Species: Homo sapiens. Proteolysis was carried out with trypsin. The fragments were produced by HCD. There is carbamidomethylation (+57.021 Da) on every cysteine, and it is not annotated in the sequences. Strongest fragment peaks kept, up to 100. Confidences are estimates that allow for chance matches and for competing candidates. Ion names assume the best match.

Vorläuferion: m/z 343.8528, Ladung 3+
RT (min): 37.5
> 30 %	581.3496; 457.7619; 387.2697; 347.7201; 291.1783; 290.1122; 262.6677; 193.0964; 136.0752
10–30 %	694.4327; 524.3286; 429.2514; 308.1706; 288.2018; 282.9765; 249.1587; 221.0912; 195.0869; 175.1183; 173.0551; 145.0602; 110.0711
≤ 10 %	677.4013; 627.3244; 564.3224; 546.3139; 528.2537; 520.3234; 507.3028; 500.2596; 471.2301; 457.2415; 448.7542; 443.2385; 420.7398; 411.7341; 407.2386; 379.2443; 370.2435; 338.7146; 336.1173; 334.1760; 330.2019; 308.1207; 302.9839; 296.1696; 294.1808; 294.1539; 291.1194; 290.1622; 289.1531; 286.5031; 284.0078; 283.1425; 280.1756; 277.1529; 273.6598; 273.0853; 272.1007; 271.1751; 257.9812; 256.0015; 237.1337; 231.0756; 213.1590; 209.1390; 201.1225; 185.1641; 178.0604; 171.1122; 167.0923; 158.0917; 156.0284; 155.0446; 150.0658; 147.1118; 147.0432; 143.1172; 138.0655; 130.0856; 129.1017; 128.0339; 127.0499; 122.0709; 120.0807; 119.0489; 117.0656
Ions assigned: 175.1183 y1, 288.2018 y2, 387.2697 y3, 524.3286 y4, 262.6677 y4^2, 581.3496 y5, 291.1783 y5^2, 694.4327 y6, 347.7201 y6^2, 429.2514 y7^2, 286.5031 y7^3, 457.7619 y8^2, 173.0551 b2, 336.1173 b3, 158.0917 y1-NH3, 271.1751 y2-NH3, 370.2435 y3-NH3, 507.3028 y4-NH3, 564.3224 y5-NH3, 677.4013 y6-NH3, 420.7398 y7-NH3^2, 155.0446 b2-H2O, 156.0284 b2-NH3, 145.0602 a2, 308.1207 a3, 143.1172 internal LG-CO, 167.0923 internal GH-CO, 171.1122 internal LG, 185.1641 internal VI-CO, 193.0964 internal GY-CO, 195.0869 internal GH, 209.1390 internal HV-CO, 213.1590 internal VI, 221.0912 internal GY, 237.1337 internal HV, 249.1587 internal YL-CO, 277.1529 internal YL, 294.1539 internal GHV, 308.1706 internal LGH, 334.1760 internal GYL, 407.2386 internal LGHV, 471.2301 internal YLGH, 110.0711 immonium H, 136.0752 immonium Y
Proposed peptide: N(+0.98)GYLGHVIR (prob. 0.99)
Mods: deamidation on N1
Formula: C46H72N14O13
Error: -3.6 ppm
Intensity explained: 86%
Protein: Protein sel-1 homolog 3 (SEL1L3, Q68CR1)
Location: 871-879
Species: Homo sapiens
Stretches of unproven order: none